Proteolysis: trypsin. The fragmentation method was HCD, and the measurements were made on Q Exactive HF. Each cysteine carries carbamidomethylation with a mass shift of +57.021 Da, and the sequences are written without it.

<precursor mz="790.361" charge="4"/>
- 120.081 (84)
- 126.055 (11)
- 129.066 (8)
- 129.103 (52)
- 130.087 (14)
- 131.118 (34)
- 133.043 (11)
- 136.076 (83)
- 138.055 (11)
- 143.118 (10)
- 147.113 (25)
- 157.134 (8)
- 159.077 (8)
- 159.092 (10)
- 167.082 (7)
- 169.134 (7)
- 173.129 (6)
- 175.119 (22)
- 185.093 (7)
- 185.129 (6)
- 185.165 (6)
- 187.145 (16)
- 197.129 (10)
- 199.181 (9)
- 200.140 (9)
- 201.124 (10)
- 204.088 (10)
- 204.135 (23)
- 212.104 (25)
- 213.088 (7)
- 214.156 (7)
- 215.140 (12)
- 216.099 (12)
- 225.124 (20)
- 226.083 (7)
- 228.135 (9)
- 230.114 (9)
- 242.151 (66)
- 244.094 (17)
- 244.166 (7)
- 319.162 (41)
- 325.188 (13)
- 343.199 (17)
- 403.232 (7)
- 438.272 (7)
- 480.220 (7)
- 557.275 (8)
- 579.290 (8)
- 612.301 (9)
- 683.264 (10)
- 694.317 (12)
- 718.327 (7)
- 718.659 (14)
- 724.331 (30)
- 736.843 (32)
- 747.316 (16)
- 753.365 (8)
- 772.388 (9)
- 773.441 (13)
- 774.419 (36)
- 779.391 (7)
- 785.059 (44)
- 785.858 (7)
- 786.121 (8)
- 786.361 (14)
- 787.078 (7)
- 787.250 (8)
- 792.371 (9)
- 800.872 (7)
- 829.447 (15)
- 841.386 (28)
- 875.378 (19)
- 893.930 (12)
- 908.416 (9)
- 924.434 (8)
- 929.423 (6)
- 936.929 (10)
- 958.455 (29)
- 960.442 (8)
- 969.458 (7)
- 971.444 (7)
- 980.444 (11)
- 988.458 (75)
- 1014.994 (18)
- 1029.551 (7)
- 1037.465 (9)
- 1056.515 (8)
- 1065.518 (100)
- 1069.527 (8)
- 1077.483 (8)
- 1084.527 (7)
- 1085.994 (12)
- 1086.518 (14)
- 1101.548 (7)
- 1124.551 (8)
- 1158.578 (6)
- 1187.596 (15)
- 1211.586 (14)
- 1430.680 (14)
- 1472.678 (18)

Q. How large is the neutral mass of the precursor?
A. Result 3157.415 Da; calc: (m/z − 1.00728) × 4.

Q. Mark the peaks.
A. Imm-F = 120.081, Imm-C(cam) = 133.043, a2 = 159.077, y1 = 175.119, y5^3+ = 216.099, int(AVG) = 228.135, int(LQT-H2O) = 325.188, int(LQT) = 343.199, b5 = 480.220, b6 = 579.290, b7 = 694.317, y19^3+ = 724.331, y12^2+ = 736.843, y6 = 747.316, p-H2O^4+ = 785.858, y13^2+ = 800.872, b8 = 841.386, y7 = 875.378, y15^2+ = 908.416, y16^2+ = 936.929, y8-NH3 = 971.444, y17^2+ = 980.444, b9 = 988.458, y18^2+ = 1037.465, b20-NH3^2+ = 1077.483, y9-NH3 = 1084.527, b20^2+ = 1085.994, y9 = 1101.548, y12 = 1472.678

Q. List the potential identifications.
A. {"DAVGHVDFFPNSGSQQPNCLLQTCSHSR": "confident"}